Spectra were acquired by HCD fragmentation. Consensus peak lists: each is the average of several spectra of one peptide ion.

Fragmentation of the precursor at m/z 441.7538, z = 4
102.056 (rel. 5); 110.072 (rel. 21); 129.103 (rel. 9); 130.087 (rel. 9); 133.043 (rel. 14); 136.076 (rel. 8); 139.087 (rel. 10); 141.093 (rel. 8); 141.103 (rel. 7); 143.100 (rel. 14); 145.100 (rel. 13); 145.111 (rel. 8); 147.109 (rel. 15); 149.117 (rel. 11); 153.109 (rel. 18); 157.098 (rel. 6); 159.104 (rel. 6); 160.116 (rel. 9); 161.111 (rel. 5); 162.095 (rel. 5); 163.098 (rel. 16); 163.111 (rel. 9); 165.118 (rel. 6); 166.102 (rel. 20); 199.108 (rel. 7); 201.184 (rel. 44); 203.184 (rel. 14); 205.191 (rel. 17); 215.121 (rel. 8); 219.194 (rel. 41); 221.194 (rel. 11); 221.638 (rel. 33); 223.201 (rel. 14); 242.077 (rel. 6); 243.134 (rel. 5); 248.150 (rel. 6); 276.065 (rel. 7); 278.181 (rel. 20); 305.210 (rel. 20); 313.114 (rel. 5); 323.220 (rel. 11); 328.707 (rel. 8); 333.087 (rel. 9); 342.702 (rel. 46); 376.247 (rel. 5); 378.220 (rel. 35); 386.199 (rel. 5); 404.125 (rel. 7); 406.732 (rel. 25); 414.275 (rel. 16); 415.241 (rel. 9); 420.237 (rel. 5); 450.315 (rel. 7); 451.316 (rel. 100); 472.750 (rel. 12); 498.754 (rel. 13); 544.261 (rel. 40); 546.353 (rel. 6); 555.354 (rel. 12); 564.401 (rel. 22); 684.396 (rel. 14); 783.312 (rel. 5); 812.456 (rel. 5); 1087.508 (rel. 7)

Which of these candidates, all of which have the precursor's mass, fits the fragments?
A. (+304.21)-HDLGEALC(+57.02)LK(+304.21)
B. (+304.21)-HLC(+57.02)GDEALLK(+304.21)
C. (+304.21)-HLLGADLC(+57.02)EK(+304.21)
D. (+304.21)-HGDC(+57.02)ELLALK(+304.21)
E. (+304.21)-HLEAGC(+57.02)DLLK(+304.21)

Option E, (+304.21)-HLEAGC(+57.02)DLLK(+304.21). Looking at matched b and y ions, we get 3 for A, 7 for B, 4 for C, 3 for D and 12 for E.

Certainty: 0.99
Peak annotations: 102.06 [imm(E)], 110.07 [imm(H)], 133.04 [imm(C(cam))], 221.64 [b1(2+)], 243.13 [LE internal], 276.07 [C(+57.02)D internal], 278.18 [b2(2+)], 305.21 [intact tag], 333.09 [GC(+57.02)D internal], 342.70 [b3(2+)], 378.22 [b4(2+)], 404.13 [AGC(+57.02)D internal], 406.73 [b5(2+)], 414.28 [a1], 451.32 [y1], 544.26 [b7(2+)], 555.35 [b2], 564.40 [y2], 684.40 [b3], 812.46 [b5], 1087.51 [b7]